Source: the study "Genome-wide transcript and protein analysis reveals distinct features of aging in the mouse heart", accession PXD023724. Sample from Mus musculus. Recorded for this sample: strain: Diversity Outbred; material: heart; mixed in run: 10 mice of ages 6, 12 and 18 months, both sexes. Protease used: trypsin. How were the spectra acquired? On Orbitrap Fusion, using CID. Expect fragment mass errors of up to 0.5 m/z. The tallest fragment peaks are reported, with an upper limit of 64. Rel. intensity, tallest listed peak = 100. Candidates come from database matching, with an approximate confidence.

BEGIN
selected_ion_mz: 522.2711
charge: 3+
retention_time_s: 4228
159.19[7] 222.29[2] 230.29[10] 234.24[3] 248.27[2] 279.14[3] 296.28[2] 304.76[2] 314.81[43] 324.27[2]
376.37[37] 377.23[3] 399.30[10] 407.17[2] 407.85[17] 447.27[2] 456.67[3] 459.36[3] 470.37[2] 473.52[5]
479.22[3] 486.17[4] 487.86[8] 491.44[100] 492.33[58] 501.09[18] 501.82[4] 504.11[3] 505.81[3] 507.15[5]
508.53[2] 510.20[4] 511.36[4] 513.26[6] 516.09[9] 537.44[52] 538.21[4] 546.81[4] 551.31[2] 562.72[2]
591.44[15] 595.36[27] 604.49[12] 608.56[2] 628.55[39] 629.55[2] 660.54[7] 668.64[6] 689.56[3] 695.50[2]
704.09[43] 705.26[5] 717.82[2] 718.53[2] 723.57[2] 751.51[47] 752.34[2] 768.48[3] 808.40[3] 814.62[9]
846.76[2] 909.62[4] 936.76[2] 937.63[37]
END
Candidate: [TMT6plex]-FDVC[Carbamidomethyl]WHDK[TMT6plex]
Chance of being right: 0.99
Other contenders: none in contention
Elemental formula: C66[13C]8H107N15[15N]2O18S; Explained intensity: 57%; Bond coverage: 6 of 7; Species: Mus musculus; Termini: one end was not made by the enzyme; Order taken from the database: F1-D2
Ion assignments: {"159.19": "imm. W", "314.81": "y3 2+", "376.37": "y1", "407.85": "y4 2+", "487.86": "y5 2+", "491.44": "y2", "537.44": "y6 2+", "591.44": "b3", "628.55": "y3", "629.55": "y3 13C", "751.51": "b4", "752.34": "b4 13C", "814.62": "y4", "937.63": "b5"}